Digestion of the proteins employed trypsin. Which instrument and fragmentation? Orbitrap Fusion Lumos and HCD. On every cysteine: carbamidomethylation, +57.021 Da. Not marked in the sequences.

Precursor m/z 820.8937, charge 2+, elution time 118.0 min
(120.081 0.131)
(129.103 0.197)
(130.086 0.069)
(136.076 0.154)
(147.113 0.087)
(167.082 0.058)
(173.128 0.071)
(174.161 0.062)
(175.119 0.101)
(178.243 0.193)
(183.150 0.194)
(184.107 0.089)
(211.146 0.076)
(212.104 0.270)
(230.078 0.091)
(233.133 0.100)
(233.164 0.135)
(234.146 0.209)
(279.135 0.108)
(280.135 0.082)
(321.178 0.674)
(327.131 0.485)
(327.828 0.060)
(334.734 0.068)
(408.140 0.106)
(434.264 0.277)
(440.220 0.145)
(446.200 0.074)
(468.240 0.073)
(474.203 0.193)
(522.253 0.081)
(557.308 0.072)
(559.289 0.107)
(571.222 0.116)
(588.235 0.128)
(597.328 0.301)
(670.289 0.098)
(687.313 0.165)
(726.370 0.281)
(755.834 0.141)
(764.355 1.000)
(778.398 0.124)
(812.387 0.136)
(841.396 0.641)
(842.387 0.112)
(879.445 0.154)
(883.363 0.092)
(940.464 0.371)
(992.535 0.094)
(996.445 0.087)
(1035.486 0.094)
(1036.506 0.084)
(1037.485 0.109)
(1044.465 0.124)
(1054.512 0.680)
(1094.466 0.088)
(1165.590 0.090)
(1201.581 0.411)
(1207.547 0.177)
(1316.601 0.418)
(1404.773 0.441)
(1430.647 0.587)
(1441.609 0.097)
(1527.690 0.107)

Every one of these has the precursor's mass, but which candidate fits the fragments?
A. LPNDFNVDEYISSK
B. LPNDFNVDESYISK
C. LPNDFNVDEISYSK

A

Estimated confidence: almost certain, 99%
Assignments:
ion	m/z
y_1	147.113
y_2	234.146
y_3	321.178
y_4	434.264
y_5	597.328
y_6	726.370
y_7	841.396
y_8	940.464
y_9	1054.512
y_10	1201.581
y_11	1316.601
y_12	1430.647
y_13	1527.690
y_13(2+)	764.355
b_2	211.146
b_4	440.220
b_9	1044.465
b_10	1207.547
y_1-18	129.103
y_1-17	130.086
y_9-18	1036.506
y_9-17	1037.485
y_13-17(2+)	755.834
a_2	183.150
precursor-17(2+)	812.387
int(PN-28)	184.107
int(PN)	212.104
int(ND)	230.078
int(PND)	327.131
int(DEY)	408.140
int(PNDF)	474.203
int(PNDFNV)	687.313
Imm-F	120.081
Imm-Y	136.076